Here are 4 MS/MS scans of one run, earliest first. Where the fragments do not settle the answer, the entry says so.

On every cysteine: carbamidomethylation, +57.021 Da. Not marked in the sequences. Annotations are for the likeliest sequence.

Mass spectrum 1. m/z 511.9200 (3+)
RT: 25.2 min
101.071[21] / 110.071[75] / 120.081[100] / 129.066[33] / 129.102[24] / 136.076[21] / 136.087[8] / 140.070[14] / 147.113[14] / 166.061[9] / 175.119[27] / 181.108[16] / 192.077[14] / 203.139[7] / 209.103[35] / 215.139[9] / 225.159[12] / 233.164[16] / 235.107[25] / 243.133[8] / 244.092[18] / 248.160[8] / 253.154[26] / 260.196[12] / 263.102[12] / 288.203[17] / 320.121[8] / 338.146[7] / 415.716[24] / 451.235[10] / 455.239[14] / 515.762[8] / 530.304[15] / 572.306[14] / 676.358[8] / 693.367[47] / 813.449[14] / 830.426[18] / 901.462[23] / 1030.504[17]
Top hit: no peptide assigned
Neutral mass: 1532.738 Da

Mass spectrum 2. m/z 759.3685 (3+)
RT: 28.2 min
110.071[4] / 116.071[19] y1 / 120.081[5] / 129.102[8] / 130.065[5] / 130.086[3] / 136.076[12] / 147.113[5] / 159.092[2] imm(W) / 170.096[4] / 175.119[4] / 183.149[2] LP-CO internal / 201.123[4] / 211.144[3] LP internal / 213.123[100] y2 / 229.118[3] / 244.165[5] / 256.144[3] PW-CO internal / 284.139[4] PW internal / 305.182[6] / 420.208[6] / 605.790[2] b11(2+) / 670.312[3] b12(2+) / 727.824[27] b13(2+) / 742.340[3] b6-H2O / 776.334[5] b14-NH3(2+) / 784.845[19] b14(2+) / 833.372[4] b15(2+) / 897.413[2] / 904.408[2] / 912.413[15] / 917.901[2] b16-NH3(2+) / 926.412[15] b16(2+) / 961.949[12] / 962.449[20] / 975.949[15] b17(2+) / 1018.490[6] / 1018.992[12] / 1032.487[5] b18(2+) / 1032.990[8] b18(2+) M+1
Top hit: RRSAECPGPAQEDNPWVLPP (0.90)
From protein: Fetuin B (FETUB, F6RRV1); Neutral mass: 2275.084 Da

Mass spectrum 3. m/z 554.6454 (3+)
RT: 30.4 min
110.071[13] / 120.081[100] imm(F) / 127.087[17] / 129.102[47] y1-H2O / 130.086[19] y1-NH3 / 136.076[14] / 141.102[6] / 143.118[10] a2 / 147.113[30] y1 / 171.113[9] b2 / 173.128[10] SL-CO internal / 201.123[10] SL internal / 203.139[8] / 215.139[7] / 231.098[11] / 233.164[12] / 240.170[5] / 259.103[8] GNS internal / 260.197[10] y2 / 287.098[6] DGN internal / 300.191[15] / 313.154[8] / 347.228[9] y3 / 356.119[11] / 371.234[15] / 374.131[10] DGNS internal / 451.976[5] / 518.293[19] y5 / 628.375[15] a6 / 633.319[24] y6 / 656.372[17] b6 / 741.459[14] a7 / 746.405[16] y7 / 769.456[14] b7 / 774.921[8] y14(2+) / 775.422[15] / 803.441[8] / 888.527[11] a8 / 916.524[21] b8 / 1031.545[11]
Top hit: LGSLRELFLDGNSIK (0.99)
From protein: Carboxypeptidase N subunit 2 (CPN2, A0A9L0SFU2); Neutral mass: 1660.914 Da

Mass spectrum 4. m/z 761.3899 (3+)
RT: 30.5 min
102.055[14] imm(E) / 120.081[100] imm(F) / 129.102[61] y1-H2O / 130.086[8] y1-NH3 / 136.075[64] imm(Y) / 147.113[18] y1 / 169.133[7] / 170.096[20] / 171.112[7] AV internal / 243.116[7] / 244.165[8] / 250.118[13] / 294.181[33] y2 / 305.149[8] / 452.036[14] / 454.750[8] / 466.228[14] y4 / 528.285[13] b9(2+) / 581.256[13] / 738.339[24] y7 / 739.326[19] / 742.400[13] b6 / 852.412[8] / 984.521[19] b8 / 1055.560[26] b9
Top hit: FPNRLNLEAVNYLSANGDFK (0.90)
Neutral mass: 2281.148 Da

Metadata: Species: Equus caballus. Experimental condition: material: synovial fluid; extract: ProteoMiner depleted. Digestion enzyme: trypsin. These spectra were measured on Q Exactive.